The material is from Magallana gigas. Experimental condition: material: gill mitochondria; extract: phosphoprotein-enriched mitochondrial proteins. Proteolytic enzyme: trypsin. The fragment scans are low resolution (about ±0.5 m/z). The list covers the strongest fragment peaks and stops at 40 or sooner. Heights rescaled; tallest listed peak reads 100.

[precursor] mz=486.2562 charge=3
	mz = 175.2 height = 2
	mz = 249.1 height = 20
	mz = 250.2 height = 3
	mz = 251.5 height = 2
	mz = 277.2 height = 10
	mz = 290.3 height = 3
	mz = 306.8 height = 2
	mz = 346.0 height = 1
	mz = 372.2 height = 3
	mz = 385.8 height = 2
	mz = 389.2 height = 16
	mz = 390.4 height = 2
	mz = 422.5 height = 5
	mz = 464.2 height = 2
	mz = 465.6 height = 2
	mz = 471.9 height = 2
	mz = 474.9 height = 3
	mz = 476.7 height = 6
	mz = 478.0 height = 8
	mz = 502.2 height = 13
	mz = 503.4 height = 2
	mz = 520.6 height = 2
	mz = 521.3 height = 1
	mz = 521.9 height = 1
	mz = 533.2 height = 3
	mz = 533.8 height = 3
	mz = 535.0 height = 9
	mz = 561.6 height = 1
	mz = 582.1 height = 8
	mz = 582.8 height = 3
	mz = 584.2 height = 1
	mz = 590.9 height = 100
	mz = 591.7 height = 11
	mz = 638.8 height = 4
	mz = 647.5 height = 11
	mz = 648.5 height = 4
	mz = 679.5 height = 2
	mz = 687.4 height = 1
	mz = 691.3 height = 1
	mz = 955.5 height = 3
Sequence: YIDLHGAGQLVDR
Match confidence: 0.99
Modified residues: none
Elemental formula: C64H101N19O20
Calculated monoisotopic mass: 1455.7470 Da
Bond coverage: 9 of 12
Residues the ladder does not order: H5-A7, G8-Q9
Assigned peaks: y11^2 at 590.9 | a2 at 249.1 | y3 at 389.2 | y4 at 502.2 | y12^2 at 647.5 | b2 at 277.2 | b10^2 at 535.0 | b9^2 at 478.0 | y9^2 at 476.7 | y3-NH3 at 372.2 | y2 at 290.3 | b9 at 955.5 | y10^2 at 533.2 | y1 at 175.2 | b7^2 at 385.8 | y4 isotope at 503.4 | y6 at 687.4